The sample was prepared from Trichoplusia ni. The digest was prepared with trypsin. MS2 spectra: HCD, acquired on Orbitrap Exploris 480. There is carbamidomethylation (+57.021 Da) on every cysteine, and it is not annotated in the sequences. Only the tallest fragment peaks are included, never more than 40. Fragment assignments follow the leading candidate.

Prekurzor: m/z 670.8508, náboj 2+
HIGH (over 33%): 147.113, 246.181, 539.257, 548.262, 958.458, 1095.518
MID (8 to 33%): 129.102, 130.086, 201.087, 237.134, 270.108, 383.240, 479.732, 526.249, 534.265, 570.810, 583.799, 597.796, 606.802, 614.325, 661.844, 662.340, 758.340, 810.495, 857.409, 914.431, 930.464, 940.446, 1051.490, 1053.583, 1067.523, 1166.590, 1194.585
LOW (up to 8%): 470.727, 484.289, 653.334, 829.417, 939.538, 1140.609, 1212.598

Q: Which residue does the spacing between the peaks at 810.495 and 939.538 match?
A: A residue mass of 129.043, that of glutamate (E), matches the observed gap of 129.043.

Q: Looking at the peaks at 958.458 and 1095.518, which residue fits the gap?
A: Difference 137.060, in line with histidine (H) (residue mass 137.059).

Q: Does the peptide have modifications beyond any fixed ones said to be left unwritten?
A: Yes, it carries acetylation on the N-terminus.

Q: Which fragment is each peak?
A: 147.113 y1; 246.181 y2; 383.240 y3; 484.289 y4; 810.495 y7; 939.538 y8; 1053.583 y9; 1140.609 y10; 570.810 y10²⁺; 614.325 y11²⁺; 201.087 b2; 758.340 b7; 857.409 b8; 958.458 b9; 479.732 b9²⁺; 1095.518 b10; 548.262 b10²⁺; 1194.585 b11; 597.796 b11²⁺; 129.102 y1-H2O; 130.086 y1-NH3; 270.108 b3-H2O; 940.446 b9-H2O; 470.727 b9-H2O²⁺; 539.257 b10-H2O²⁺; 829.417 a8; 930.464 a9; 1067.523 a10; 1166.590 a11; 661.844 prec-H2O²⁺; 662.340 prec-NH3²⁺; 237.134 HV internal

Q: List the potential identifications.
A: {"(+42.01)-ASSNEARVTHVK": "confident, 99%"}